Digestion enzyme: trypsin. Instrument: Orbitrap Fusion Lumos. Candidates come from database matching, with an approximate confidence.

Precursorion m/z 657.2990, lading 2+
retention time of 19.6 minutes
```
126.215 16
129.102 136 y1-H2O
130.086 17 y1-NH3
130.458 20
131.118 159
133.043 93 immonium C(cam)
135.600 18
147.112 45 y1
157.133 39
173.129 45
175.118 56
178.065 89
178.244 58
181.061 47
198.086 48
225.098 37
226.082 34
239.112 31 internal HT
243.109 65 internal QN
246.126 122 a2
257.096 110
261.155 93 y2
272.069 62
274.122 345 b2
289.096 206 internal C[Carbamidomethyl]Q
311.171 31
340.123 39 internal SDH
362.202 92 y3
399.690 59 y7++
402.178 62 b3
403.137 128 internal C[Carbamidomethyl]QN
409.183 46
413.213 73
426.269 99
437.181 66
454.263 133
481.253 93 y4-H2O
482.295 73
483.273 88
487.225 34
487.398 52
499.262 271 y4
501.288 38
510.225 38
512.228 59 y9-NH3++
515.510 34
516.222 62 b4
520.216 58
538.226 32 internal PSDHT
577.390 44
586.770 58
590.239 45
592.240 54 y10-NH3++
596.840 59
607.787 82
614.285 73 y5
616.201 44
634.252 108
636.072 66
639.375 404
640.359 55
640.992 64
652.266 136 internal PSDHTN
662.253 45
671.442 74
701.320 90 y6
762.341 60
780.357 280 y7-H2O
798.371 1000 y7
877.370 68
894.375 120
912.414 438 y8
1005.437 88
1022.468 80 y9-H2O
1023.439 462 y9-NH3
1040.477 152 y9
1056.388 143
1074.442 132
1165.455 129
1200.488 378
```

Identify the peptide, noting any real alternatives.
- IC[Carbamidomethyl]QNPSDHTNK	almost certain

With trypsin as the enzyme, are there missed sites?
Count: 0.

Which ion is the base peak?
The peak at m/z 798.371 is the ion y7, which here means the last 7 residues (PSDHTNK), charge 1+.